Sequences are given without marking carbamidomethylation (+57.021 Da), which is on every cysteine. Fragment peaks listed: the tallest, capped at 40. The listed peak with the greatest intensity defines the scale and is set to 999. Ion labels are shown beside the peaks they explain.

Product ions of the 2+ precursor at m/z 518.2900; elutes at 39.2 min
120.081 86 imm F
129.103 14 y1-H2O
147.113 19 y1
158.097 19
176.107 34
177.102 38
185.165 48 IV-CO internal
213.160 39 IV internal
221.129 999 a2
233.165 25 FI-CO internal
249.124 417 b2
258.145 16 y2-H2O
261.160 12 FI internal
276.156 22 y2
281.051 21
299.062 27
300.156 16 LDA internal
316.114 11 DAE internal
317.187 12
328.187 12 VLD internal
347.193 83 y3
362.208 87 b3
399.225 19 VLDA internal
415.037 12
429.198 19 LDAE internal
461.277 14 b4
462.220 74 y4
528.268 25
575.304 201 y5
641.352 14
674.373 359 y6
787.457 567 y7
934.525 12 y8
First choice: TFIVLDAEK
Match confidence: 0.99
Molecular formula: C48H78N10O15
Theoretical neutral mass: 1034.5648 Da
Bond coverage: 8 of 8
From protein: Alpha/beta-tubulin-N-acetyltransferase 9 (NAT9, Q9BTE0)
Residues: 66-74
Neutral mass: 1034.565 Da

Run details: organism=Homo sapiens. The spectra were recorded with HCD fragmentation.